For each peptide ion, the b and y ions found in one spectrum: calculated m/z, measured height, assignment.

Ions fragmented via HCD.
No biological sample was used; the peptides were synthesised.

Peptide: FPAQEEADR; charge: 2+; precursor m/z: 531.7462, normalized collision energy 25
175.119  7 "y1"
245.128  11 "b2"
316.166  5 "b3"
361.183  2 "y3"
409.686  4 "y7 2+"
444.224  4 "b4"
458.212  100 "y8 2+"
490.226  6 "y4"
573.267  2 "b5"
619.268  14 "y5"
747.327  13 "y6"
818.364  33 "y7"
888.373  6 "b8"
915.417  9 "y8"

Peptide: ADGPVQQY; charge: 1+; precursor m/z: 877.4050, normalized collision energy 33
182.081  84 "y1"
187.071  6 "b2"
244.093  27 "b3"
310.140  18 "y2"
341.146  39 "b4"
438.198  35 "y3"
440.214  100 "b5"
568.273  73 "b6"
634.320  33 "y5"
691.341  24 "y6"
696.331  39 "b7"

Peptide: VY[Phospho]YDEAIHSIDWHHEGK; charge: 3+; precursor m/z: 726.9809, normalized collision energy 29
147.113  5 "y1"
204.134  7 "y2"
333.177  8 "y3"
343.105  53 "b2"
397.191  3 "y6 2+"
470.236  11 "y4"
506.169  4 "b3"
536.213  13 "b8 2+"
554.762  4 "y9 2+"
579.729  11 "b9 2+"
607.295  4 "y5"
621.196  4 "b4"
623.292  25 "y10 2+"
679.834  4 "y11 2+"
693.784  9 "b11 2+"
715.352  15 "y12 2+"
750.238  4 "b5"
779.873  13 "y13 2+"
793.374  15 "y6"
821.275  10 "b6"
837.387  21 "y14 2+"
855.353  4 "b13 2+"
908.401  9 "y7"
918.919  100 "y15 2+"
934.359  3 "b7"
988.404  12 "b15 2+"
1021.485  8 "y8"
1040.433  47 "y16 2+"
1108.517  21 "y9"
1245.576  9 "y10"

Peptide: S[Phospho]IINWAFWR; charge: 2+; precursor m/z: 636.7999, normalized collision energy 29
175.119  7 "y1"
281.090  8 "b2"
361.198  9 "y2"
383.195  1 "y5 2+"
394.174  6 "b3"
440.217  1 "y6 2+"
496.759  4 "y7 2+"
508.267  20 "y3"
579.304  69 "y4"
694.296  1 "b5"
765.383  44 "y5"
879.426  100 "y6"
992.510  37 "y7"
1105.594  2 "y8"

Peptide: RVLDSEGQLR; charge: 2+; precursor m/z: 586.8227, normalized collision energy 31
175.119  22 "y1"
473.283  22 "y4"
484.288  89 "b4"
689.358  100 "y6"
700.362  22 "b6"
885.442  22 "b8"
917.469  11 "y8"
998.527  11 "b9"
1016.537  22 "y9"

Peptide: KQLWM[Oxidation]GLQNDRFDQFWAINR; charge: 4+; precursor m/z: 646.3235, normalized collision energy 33
175.119  41 "y1"
237.145  1 "y4 2+"
257.161  4 "b2"
289.162  15 "y2"
330.185  6 "y5 2+"
352.183  6 "b5 2+"
370.245  8 "b3"
380.694  6 "b6 2+"
402.246  39 "y3"
403.719  1 "y6 2+"
473.283  100 "y4"
556.324  6 "b4"
659.362  49 "y5"
676.847  5 "y10 2+"
693.851  1 "b11 2+"
703.360  5 "b5"
734.360  4 "y11 2+"
760.381  18 "b6"
767.385  1 "b12 2+"
791.381  14 "y12 2+"
806.431  9 "y6"
824.899  14 "b13 2+"
855.411  21 "y13 2+"
873.465  4 "b7"
888.928  19 "b14 2+"
934.489  4 "y7"
940.464  8 "y15 2+"
962.462  9 "b15 2+"

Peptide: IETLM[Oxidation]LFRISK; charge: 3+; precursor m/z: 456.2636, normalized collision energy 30
147.113  21 "y1"
234.145  26 "y2"
243.134  47 "b2"
344.182  6 "b3"
347.229  9 "y3"
382.245  5 "y6 2+"
455.763  51 "y7 2+"
503.330  27 "y4"
512.305  42 "y8 2+"
562.828  100 "y9 2+"
627.350  73 "y10 2+"
650.398  55 "y5"
763.482  74 "y6"
910.518  59 "y7"
1020.555  2 "b8"
1023.602  7 "y8"